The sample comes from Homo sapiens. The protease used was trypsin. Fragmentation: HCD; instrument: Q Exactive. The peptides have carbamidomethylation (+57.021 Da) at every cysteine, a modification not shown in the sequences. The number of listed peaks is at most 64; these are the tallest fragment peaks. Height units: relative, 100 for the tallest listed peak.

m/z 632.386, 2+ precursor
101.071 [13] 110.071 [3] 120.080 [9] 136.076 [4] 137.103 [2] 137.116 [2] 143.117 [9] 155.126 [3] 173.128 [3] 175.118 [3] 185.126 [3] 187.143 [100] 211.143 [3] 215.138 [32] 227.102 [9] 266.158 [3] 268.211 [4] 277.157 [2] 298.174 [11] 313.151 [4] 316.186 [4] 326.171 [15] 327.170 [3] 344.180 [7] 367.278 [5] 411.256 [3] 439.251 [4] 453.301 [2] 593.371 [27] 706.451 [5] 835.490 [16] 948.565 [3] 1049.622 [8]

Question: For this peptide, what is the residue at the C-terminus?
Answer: That is lysine (K).

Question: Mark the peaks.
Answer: a2 187.143; b2 215.138; y5 593.371; y7 835.490; int(PEV) 326.171; b3-H2O 298.174; int(PE) 227.102; y9 1049.622; int(TIE) 344.180; y3 367.278; y6 706.451; y2 268.211; int(IPEV) 439.251; b3 316.186; y1 155.126; b4-H2O 411.256; int(IP) 211.143; y1-H2O 137.116

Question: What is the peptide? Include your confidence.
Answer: {"TITIEIPEVLK[Label:13C(6)15N(2)]": 0.99}

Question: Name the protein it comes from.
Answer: MSL complex subunit 3 (MSL3, Q8N5Y2), residues 171 to 181.

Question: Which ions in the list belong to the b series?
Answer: b2 and b3.

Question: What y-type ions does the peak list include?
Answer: y1, y2, y3, y5, y6, y7 and y9.